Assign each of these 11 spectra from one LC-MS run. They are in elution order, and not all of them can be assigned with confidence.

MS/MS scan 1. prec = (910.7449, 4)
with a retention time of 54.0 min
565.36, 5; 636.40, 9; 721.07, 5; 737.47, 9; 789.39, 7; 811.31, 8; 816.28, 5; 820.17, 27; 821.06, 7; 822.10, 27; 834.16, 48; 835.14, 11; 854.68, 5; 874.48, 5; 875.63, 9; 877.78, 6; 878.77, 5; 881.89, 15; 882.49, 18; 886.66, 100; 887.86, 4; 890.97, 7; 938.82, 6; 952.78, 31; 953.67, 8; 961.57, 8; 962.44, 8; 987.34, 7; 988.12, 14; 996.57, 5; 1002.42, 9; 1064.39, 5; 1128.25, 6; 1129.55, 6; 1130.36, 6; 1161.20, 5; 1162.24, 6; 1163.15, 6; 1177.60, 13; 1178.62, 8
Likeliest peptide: (tmtpro)-STAQQELDGK(tmtpro)PAS(ph)PTPVIVASHTANK(tmtpro) (toss-up); alternatively (tmtpro)-STAQQELDGK(tmtpro)PASPT(ph)PVIVASHTANK(tmtpro) (long shot); alternatively (tmtpro)-STAQQELDGK(tmtpro)PASPTPVIVAS(ph)HTANK(tmtpro) (long shot)
From protein: Coatomer subunit beta' (COPB2, P35606)
Measured neutral mass: 3638.950 Da
Fragment matches (best match):
565.36, 5 = y2; 636.40, 9 = y3; 721.07, 5 = y11^2; 737.47, 9 = y4; 789.39, 7 = none; 811.31, 8 = none; 816.28, 5 = none; 820.17, 27 = y13^2; 821.06, 7 = none; 822.10, 27 = y18^3; 834.16, 48 = b10^2; 835.14, 11 = none; 854.68, 5 = none; 874.48, 5 = y5; 875.63, 9 = none; 877.78, 6 = none; 878.77, 5 = none; 881.89, 15 = none; 882.49, 18 = b11^2; 886.66, 100 = p-98^4; 887.86, 4 = none; 890.97, 7 = none; 938.82, 6 = none; 952.78, 31 = b13-98^2; 953.67, 8 = none; 961.57, 8 = y6; 962.44, 8 = none; 987.34, 7 = none; 988.12, 14 = none; 996.57, 5 = none; 1002.42, 9 = b23^3; 1064.39, 5 = none; 1128.25, 6 = none; 1129.55, 6 = none; 1130.36, 6 = none; 1161.20, 5 = none; 1162.24, 6 = none; 1163.15, 6 = none; 1177.60, 13 = b8; 1178.62, 8 = b8 M+1

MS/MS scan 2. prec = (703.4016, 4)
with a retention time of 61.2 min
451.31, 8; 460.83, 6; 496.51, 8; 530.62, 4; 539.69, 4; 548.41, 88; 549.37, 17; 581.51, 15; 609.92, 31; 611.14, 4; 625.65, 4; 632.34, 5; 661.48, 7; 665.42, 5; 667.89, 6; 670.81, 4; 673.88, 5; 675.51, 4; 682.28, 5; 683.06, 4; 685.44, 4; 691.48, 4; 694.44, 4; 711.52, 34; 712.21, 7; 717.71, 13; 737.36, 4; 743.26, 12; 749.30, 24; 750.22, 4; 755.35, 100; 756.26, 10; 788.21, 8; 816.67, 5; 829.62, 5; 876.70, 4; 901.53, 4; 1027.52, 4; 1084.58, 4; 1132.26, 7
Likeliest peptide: unknown
Measured neutral mass: 2809.577 Da

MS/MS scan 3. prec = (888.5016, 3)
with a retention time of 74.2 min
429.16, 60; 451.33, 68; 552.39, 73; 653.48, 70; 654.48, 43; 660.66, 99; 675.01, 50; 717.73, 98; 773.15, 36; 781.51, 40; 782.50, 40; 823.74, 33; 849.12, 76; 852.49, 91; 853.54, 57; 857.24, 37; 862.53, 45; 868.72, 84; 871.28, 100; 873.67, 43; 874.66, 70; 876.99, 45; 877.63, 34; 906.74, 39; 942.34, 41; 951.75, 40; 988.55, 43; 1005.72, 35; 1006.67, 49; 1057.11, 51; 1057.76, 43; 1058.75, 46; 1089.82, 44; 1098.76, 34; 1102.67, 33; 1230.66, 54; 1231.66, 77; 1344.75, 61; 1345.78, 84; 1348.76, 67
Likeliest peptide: (tmtpro)-GVEGLIDIENPNR(cit)VAQTTK(tmtpro) (likely); alternatively (tmtpro)-GVEGLIDIENPN(deam)RVAQTTK(tmtpro) (long shot)
From protein: 28 kDa heat- and acid-stable phosphoprotein (PDAP1, Q13442)
Measured neutral mass: 2662.483 Da
Fragment matches (best match):
429.16, 60 = none; 451.33, 68 = y1; 552.39, 73 = y2; 653.48, 70 = y3; 654.48, 43 = none; 660.66, 99 = y9^2; 675.01, 50 = none; 717.73, 98 = y10^2; 773.15, 36 = none; 781.51, 40 = y4; 782.50, 40 = none; 823.74, 33 = none; 849.12, 76 = none; 852.49, 91 = y5; 853.54, 57 = y5 M+1; 857.24, 37 = b13^2; 862.53, 45 = none; 868.72, 84 = none; 871.28, 100 = none; 873.67, 43 = b6; 874.66, 70 = none; 876.99, 45 = none; 877.63, 34 = none; 906.74, 39 = b14^2; 942.34, 41 = b15^2; 951.75, 40 = none; 988.55, 43 = b7; 1005.72, 35 = none; 1006.67, 49 = none; 1057.11, 51 = none; 1057.76, 43 = none; 1058.75, 46 = none; 1089.82, 44 = none; 1098.76, 34 = none; 1102.67, 33 = none; 1230.66, 54 = b9; 1231.66, 77 = none; 1344.75, 61 = b10; 1345.78, 84 = none; 1348.76, 67 = none

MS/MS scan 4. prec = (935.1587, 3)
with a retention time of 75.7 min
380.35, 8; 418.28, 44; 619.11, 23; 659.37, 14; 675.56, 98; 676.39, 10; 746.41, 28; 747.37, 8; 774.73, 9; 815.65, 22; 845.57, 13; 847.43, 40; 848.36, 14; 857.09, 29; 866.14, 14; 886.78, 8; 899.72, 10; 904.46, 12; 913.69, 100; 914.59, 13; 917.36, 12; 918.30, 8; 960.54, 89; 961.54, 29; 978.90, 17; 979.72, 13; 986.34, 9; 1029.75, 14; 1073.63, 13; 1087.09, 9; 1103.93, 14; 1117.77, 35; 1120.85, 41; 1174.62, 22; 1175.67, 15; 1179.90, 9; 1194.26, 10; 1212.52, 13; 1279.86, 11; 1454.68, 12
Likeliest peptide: (tmtpro)-IPQSHIQQIC(triox)ETILTSGENLAR (very likely)
Calculated mass: 2802.4506 Da
Share of listed intensity explained: 70%
From protein: Glutathione S-transferase LANCL1 (LANCL1, O43813)
Measured neutral mass: 2802.454 Da
Fragment matches:
380.35, 8 = none; 418.28, 44 = b1; 619.11, 23 = b8^2; 659.37, 14 = y6; 675.56, 98 = b9^2; 676.39, 10 = none; 746.41, 28 = y7; 747.37, 8 = y7 M+1; 774.73, 9 = none; 815.65, 22 = b11^2; 845.57, 13 = none; 847.43, 40 = y8; 848.36, 14 = none; 857.09, 29 = b12-18^2; 866.14, 14 = b12^2; 886.78, 8 = none; 899.72, 10 = none; 904.46, 12 = none; 913.69, 100 = b13-18^2; 914.59, 13 = none; 917.36, 12 = none; 918.30, 8 = none; 960.54, 89 = y9; 961.54, 29 = y9 M+1; 978.90, 17 = b14^2; 979.72, 13 = none; 986.34, 9 = none; 1029.75, 14 = b15^2; 1073.63, 13 = y10; 1087.09, 9 = none; 1103.93, 14 = none; 1117.77, 35 = none; 1120.85, 41 = none; 1174.62, 22 = y11; 1175.67, 15 = y11 M+1; 1179.90, 9 = none; 1194.26, 10 = none; 1212.52, 13 = none; 1279.86, 11 = b20^2; 1454.68, 12 = y13

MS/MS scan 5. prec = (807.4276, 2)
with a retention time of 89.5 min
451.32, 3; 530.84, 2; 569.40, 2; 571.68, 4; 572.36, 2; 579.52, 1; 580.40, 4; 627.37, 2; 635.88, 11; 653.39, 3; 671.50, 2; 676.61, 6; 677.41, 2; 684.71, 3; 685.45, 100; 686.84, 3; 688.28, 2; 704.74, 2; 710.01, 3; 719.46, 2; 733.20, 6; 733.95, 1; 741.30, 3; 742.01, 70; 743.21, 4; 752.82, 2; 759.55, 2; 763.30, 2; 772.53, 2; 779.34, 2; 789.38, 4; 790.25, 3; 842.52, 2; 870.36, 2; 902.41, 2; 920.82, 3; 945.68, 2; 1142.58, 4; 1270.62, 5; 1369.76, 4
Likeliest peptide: (tmtpro)-TYSWDNAQVIL (toss-up); alternatively (tmtpro)-TYSWDNAQVLL (toss-up)
Measured neutral mass: 1612.841 Da
Fragment matches (best match):
451.32, 3 = none; 530.84, 2 = none; 569.40, 2 = b2; 571.68, 4 = none; 572.36, 2 = none; 579.52, 1 = none; 580.40, 4 = none; 627.37, 2 = none; 635.88, 11 = b8^2; 653.39, 3 = none; 671.50, 2 = none; 676.61, 6 = none; 677.41, 2 = none; 684.71, 3 = none; 685.45, 100 = none; 686.84, 3 = none; 688.28, 2 = none; 704.74, 2 = none; 710.01, 3 = none; 719.46, 2 = none; 733.20, 6 = none; 733.95, 1 = none; 741.30, 3 = none; 742.01, 70 = none; 743.21, 4 = none; 752.82, 2 = none; 759.55, 2 = none; 763.30, 2 = none; 772.53, 2 = none; 779.34, 2 = none; 789.38, 4 = none; 790.25, 3 = none; 842.52, 2 = b4; 870.36, 2 = none; 902.41, 2 = none; 920.82, 3 = none; 945.68, 2 = none; 1142.58, 4 = b7; 1270.62, 5 = b8; 1369.76, 4 = b9

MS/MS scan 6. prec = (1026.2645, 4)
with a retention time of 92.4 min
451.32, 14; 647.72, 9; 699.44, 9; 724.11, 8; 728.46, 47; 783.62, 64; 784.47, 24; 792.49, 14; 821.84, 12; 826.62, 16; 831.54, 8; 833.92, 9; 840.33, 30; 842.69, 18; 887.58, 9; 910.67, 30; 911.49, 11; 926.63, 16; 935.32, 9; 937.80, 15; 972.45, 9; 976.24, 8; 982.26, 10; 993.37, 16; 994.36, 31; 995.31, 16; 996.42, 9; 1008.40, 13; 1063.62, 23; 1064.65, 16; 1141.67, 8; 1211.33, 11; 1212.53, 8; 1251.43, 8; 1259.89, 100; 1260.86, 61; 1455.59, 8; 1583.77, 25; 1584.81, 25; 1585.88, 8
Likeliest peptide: (tmtpro)-AEDLDFWLSTTPPPAPAPAPAPVPSTDEC(cam)EDAK(tmtpro) at M+1 (very likely)
Calculated mass: 4100.0222 Da
Share of listed intensity explained: 44%
From protein: Isoform 2 of AP-3 complex subunit delta-1 (AP3D1, O14617-2)
Measured neutral mass: 4101.029 Da (M+1 peak)
Fragment matches:
451.32, 14 = y1; 647.72, 9 = none; 699.44, 9 = none; 724.11, 8 = none; 728.46, 47 = y10^2; 783.62, 64 = none; 784.47, 24 = none; 792.49, 14 = b11^2; 821.84, 12 = none; 826.62, 16 = y12^2; 831.54, 8 = none; 833.92, 9 = none; 840.33, 30 = none; 842.69, 18 = none; 887.58, 9 = none; 910.67, 30 = y14^2; 911.49, 11 = none; 926.63, 16 = y5; 935.32, 9 = none; 937.80, 15 = none; 972.45, 9 = none; 976.24, 8 = none; 982.26, 10 = none; 993.37, 16 = none; 994.36, 31 = y16^2; 995.31, 16 = none; 996.42, 9 = none; 1008.40, 13 = none; 1063.62, 23 = none; 1064.65, 16 = none; 1141.67, 8 = b19^2; 1211.33, 11 = y21^2; 1212.53, 8 = none; 1251.43, 8 = none; 1259.89, 100 = y22^2; 1260.86, 61 = none; 1455.59, 8 = y10; 1583.77, 25 = b11; 1584.81, 25 = b11 M+1; 1585.88, 8 = none

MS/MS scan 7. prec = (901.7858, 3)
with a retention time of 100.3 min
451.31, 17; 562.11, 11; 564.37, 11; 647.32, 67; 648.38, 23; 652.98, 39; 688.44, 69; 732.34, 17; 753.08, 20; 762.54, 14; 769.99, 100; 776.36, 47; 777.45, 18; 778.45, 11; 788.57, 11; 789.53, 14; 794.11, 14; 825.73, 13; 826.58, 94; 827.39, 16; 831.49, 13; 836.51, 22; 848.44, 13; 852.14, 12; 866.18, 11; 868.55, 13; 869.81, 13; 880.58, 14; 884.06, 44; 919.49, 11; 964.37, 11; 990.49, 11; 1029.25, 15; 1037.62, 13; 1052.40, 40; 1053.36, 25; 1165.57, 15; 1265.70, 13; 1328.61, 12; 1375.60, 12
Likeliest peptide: (tmtpro)-ANMGGLAAGADAAYIFEEPFDIR (very likely)
Calculated mass: 2702.3335 Da
Share of listed intensity explained: 71%
From protein: ATP-dependent 6-phosphofructokinase, platelet type (PFKP, Q01813)
Measured neutral mass: 2702.336 Da
Fragment matches:
451.31, 17 = none; 562.11, 11 = none; 564.37, 11 = none; 647.32, 67 = y5; 648.38, 23 = y5 M+1; 652.98, 39 = b12^2; 688.44, 69 = b13^2; 732.34, 17 = none; 753.08, 20 = none; 762.54, 14 = none; 769.99, 100 = b14^2; 776.36, 47 = y6; 777.45, 18 = y6 M+1; 778.45, 11 = none; 788.57, 11 = none; 789.53, 14 = none; 794.11, 14 = none; 825.73, 13 = none; 826.58, 94 = b15^2; 827.39, 16 = none; 831.49, 13 = b6-17; 836.51, 22 = none; 848.44, 13 = b6; 852.14, 12 = none; 866.18, 11 = none; 868.55, 13 = none; 869.81, 13 = none; 880.58, 14 = none; 884.06, 44 = y16-18^2; 919.49, 11 = b7; 964.37, 11 = b17^2; 990.49, 11 = b8; 1029.25, 15 = b18^2; 1037.62, 13 = none; 1052.40, 40 = y8; 1053.36, 25 = y8 M+1; 1165.57, 15 = y9; 1265.70, 13 = none; 1328.61, 12 = y10; 1375.60, 12 = b13

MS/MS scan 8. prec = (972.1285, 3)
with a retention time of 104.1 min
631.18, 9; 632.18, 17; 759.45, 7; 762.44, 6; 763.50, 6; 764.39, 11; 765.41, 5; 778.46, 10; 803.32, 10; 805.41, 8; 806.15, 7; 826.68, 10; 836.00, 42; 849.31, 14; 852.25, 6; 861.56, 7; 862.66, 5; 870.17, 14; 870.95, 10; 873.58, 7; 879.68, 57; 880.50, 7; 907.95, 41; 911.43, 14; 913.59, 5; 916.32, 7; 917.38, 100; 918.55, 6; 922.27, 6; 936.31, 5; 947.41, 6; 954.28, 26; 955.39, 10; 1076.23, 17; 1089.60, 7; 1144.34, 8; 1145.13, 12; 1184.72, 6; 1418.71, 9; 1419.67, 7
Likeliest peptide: (tmtpro)-LESAGVEVTLDHFEDGFHGC(cam)MIF (near certain)
Calculated mass: 2913.3638 Da
Share of listed intensity explained: 63%
From protein: Neutral cholesterol ester hydrolase 1 (NCEH1, Q6PIU2)
Measured neutral mass: 2913.364 Da
Fragment matches:
631.18, 9 = none; 632.18, 17 = none; 759.45, 7 = none; 762.44, 6 = b5; 763.50, 6 = none; 764.39, 11 = y6; 765.41, 5 = y6 M+1; 778.46, 10 = b12^2; 803.32, 10 = none; 805.41, 8 = none; 806.15, 7 = none; 826.68, 10 = none; 836.00, 42 = b20^3; 849.31, 14 = none; 852.25, 6 = b13^2; 861.56, 7 = b6; 862.66, 5 = b6 M+1; 870.17, 14 = none; 870.95, 10 = none; 873.58, 7 = none; 879.68, 57 = b21^3; 880.50, 7 = none; 907.95, 41 = b14-18^2 or b14-17^2; 911.43, 14 = y7; 913.59, 5 = y15^2; 916.32, 7 = none; 917.38, 100 = b22^3; 918.55, 6 = none; 922.27, 6 = none; 936.31, 5 = none; 947.41, 6 = none; 954.28, 26 = none; 955.39, 10 = none; 1076.23, 17 = b17^2; 1089.60, 7 = b8; 1144.34, 8 = none; 1145.13, 12 = none; 1184.72, 6 = y21^2; 1418.71, 9 = b11; 1419.67, 7 = b11 M+1

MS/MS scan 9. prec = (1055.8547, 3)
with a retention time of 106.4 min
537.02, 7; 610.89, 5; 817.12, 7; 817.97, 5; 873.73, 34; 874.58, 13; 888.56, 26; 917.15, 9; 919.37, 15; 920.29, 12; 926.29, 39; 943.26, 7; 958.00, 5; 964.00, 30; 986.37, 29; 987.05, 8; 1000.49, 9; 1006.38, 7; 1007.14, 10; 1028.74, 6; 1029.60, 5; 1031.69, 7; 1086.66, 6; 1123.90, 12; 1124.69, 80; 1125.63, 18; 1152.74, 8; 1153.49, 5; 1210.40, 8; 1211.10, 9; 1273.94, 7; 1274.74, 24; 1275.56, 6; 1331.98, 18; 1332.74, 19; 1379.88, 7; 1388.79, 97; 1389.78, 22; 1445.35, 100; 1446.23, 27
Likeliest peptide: (tmtpro)-EGPEGANLFIYHLPQEFGDQDLLQM (likely); alternatively (tmtpro)-EGPEGANLFIYHLPQEFGDQDILQM (long shot)
Measured neutral mass: 3164.542 Da
Fragment matches (best match):
537.02, 7 = none; 610.89, 5 = none; 817.12, 7 = b12^2; 817.97, 5 = none; 873.73, 34 = b13^2; 874.58, 13 = none; 888.56, 26 = none; 917.15, 9 = none; 919.37, 15 = y8; 920.29, 12 = none; 926.29, 39 = none; 943.26, 7 = none; 958.00, 5 = none; 964.00, 30 = none; 986.37, 29 = b15^2; 987.05, 8 = none; 1000.49, 9 = none; 1006.38, 7 = none; 1007.14, 10 = none; 1028.74, 6 = none; 1029.60, 5 = none; 1031.69, 7 = none; 1086.66, 6 = none; 1123.90, 12 = b17^2; 1124.69, 80 = none; 1125.63, 18 = none; 1152.74, 8 = none; 1153.49, 5 = none; 1210.40, 8 = b19^2; 1211.10, 9 = none; 1273.94, 7 = b20^2; 1274.74, 24 = none; 1275.56, 6 = none; 1331.98, 18 = b21^2; 1332.74, 19 = b10; 1379.88, 7 = none; 1388.79, 97 = none; 1389.78, 22 = none; 1445.35, 100 = none; 1446.23, 27 = none

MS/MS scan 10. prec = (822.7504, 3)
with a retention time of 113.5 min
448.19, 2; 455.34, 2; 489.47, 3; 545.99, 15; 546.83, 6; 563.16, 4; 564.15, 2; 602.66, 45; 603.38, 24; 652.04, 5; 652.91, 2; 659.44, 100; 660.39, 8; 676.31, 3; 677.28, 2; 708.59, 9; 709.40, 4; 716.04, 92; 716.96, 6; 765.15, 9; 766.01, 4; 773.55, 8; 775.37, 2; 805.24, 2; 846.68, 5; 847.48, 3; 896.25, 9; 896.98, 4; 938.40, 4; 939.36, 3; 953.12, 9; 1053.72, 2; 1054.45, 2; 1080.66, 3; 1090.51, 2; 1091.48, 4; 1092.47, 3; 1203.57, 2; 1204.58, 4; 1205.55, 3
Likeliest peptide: (tmtpro)-NYFEN(deam)TDILIYVIDSADR (toss-up); alternatively (tmtpro)-N(deam)YFENTDILIYVIDSADR (long shot)
From protein: ADP-ribosylation factor-like protein 3 (ARL3, P36405)
Measured neutral mass: 2465.229 Da
Fragment matches (best match):
448.19, 2 = y4; 455.34, 2 = none; 489.47, 3 = none; 545.99, 15 = y5-17; 546.83, 6 = y5-17 M+1; 563.16, 4 = y5; 564.15, 2 = y5 M+1; 602.66, 45 = none; 603.38, 24 = none; 652.04, 5 = none; 652.91, 2 = none; 659.44, 100 = none; 660.39, 8 = none; 676.31, 3 = y6; 677.28, 2 = y6 M+1; 708.59, 9 = b9^2; 709.40, 4 = none; 716.04, 92 = none; 716.96, 6 = none; 765.15, 9 = b10^2; 766.01, 4 = none; 773.55, 8 = none; 775.37, 2 = y7; 805.24, 2 = none; 846.68, 5 = b11^2; 847.48, 3 = none; 896.25, 9 = b12^2; 896.98, 4 = none; 938.40, 4 = y8; 939.36, 3 = y8 M+1; 953.12, 9 = none; 1053.72, 2 = b15^2; 1054.45, 2 = none; 1080.66, 3 = none; 1090.51, 2 = none; 1091.48, 4 = none; 1092.47, 3 = none; 1203.57, 2 = none; 1204.58, 4 = none; 1205.55, 3 = none

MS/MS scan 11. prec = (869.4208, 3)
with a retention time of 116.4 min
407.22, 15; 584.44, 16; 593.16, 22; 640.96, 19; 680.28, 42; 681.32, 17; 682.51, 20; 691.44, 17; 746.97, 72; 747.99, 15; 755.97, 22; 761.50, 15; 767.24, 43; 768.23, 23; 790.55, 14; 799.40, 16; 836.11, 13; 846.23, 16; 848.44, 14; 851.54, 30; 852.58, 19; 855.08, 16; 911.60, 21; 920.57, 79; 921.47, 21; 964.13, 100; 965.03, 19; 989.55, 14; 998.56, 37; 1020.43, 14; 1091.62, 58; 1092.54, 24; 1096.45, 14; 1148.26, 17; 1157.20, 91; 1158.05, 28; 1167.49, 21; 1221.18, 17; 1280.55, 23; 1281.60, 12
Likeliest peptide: (tmtpro)-IDLDSDGFLTESELSSWIQM(ox) (near certain)
Calculated mass: 2605.2430 Da
Share of listed intensity explained: 79%
From protein: Reticulocalbin-2 (RCN2, Q14257)
Measured neutral mass: 2605.241 Da
Fragment matches:
407.22, 15 = y3; 584.44, 16 = none; 593.16, 22 = y4; 640.96, 19 = b9^2; 680.28, 42 = y5; 681.32, 17 = y5 M+1; 682.51, 20 = b10-18^2; 691.44, 17 = b10^2; 746.97, 72 = b11-18^2; 747.99, 15 = none; 755.97, 22 = b11^2; 761.50, 15 = b4; 767.24, 43 = y6; 768.23, 23 = y6 M+1; 790.55, 14 = b12-18^2; 799.40, 16 = b12^2; 836.11, 13 = none; 846.23, 16 = none; 848.44, 14 = b5; 851.54, 30 = none; 852.58, 19 = none; 855.08, 16 = b13-18^2; 911.60, 21 = b14-18^2; 920.57, 79 = b14^2; 921.47, 21 = none; 964.13, 100 = b15^2; 965.03, 19 = none; 989.55, 14 = none; 998.56, 37 = b16-18^2; 1020.43, 14 = b7; 1091.62, 58 = b17-18^2; 1092.54, 24 = none; 1096.45, 14 = y9; 1148.26, 17 = none; 1157.20, 91 = b18^2; 1158.05, 28 = none; 1167.49, 21 = b8; 1221.18, 17 = b19^2; 1280.55, 23 = b9; 1281.60, 12 = b9 M+1

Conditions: Source species: Homo sapiens. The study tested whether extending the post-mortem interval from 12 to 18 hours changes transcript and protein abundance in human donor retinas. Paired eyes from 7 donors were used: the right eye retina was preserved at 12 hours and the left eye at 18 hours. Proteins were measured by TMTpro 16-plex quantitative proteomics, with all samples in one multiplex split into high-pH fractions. Sample conditions: material: retina (macular punch inferior to fovea); mixed in multiplex: post-mortem interval 12 h and 18 h, 7 donors; fraction: high pH fraction 24% acetonitrile. Enzymatic digestion was performed using trypsin. Setup: Orbitrap Eclipse, CID. Fragment masses are of low resolution, good to about 0.5 m/z.